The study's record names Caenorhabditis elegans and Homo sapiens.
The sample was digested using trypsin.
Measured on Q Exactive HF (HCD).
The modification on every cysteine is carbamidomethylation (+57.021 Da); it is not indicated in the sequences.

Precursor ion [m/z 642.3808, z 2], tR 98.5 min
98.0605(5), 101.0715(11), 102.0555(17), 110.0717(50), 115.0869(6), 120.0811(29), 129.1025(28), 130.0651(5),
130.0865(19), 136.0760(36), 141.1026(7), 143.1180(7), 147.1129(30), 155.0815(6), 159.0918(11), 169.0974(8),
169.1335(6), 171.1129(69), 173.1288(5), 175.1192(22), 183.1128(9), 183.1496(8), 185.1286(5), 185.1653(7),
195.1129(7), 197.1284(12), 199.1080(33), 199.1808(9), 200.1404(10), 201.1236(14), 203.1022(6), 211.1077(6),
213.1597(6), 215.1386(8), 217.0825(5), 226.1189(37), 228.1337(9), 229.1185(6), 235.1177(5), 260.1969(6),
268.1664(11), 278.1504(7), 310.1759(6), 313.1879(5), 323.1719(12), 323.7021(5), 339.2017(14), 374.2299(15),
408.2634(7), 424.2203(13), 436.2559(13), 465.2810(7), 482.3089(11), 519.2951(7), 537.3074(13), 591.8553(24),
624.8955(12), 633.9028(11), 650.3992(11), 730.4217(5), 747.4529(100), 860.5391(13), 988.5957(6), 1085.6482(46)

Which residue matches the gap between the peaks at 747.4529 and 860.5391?
Gap: 113.0862 | Match: leucine or isoleucine (L/I) | Residue mass: 113.0841

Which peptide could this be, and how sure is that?
TPPQLPPAPPIR, 99%

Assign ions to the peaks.
101.0715 imm Q; 141.1026 internal PA-CO; 169.0974 internal PA; 171.1129 a2; 175.1192 y1; 195.1129 internal PP; 199.1080 b2; 226.1189 internal PQ; 268.1664 a3; 278.1504 b3-H2O; 323.1719 internal PPQ; 339.2017 internal PQL; 374.2299 y7++; 424.2203 b4; 436.2559 internal PPQL; 465.2810 y4-NH3; 482.3089 y4; 519.2951 b5-H2O; 537.3074 b5; 591.8553 y11++; 650.3992 y6; 730.4217 y7-NH3; 747.4529 y7; 860.5391 y8; 988.5957 y9; 1085.6482 y10

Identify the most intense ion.
m/z 747.4529 is y7: the last 7 residues (PPAPPIR), charge 1+.

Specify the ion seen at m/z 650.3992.
The identity of the m/z 650.3992 peak is y6: the last 6 residues (PAPPIR), charge 1+.

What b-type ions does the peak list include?
b2, b4 and b5.